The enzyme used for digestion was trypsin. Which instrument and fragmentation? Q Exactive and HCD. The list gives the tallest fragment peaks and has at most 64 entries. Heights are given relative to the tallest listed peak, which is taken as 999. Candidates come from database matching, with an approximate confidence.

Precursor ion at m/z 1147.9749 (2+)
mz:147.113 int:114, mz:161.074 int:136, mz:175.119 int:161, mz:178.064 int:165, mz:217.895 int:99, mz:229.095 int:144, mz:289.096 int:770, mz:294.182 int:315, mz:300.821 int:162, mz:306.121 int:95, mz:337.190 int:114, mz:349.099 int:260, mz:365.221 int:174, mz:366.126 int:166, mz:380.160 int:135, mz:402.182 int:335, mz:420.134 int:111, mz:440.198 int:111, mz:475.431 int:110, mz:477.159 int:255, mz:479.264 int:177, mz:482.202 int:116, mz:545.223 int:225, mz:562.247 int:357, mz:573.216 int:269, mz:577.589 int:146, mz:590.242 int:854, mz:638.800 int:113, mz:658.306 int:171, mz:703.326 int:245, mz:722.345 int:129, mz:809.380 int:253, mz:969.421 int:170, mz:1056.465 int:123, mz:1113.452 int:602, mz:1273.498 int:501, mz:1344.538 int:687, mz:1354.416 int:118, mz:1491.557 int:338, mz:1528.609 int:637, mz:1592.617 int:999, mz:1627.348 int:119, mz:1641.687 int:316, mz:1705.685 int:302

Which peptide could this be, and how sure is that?
GMC(+57.02)QLITM(+15.99)AC(+57.02)GSC(+57.02)SNENAFK
P(correct): 99%

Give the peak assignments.
147.113 = y1 | 161.074 = a2 | 289.096 = int. C(+57.02)Q | 294.182 = y2 | 349.099 = b3 | 365.221 = y3 | 402.182 = int. C(+57.02)QL | 420.134 = int. MC(+57.02)Q | 477.159 = b4 | 479.264 = y4 | 562.247 = a5 | 573.216 = b5-NH3 | 590.242 = b5 | 703.326 = b6 | 722.345 = y6 | 809.380 = y7 | 969.421 = y8 | 1113.452 = y10 | 1273.498 = y11 | 1344.538 = y12 | 1491.557 = y13 | 1528.609 = y14-CH4SO | 1592.617 = y14 | 1705.685 = y15

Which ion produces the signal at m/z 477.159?
The ion b4 gives the peak at m/z 477.159; it corresponds to the first 4 residues (GMCQ), charge 1+.

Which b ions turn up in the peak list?
b3, b4, b5 and b6.

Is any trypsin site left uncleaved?
There are none.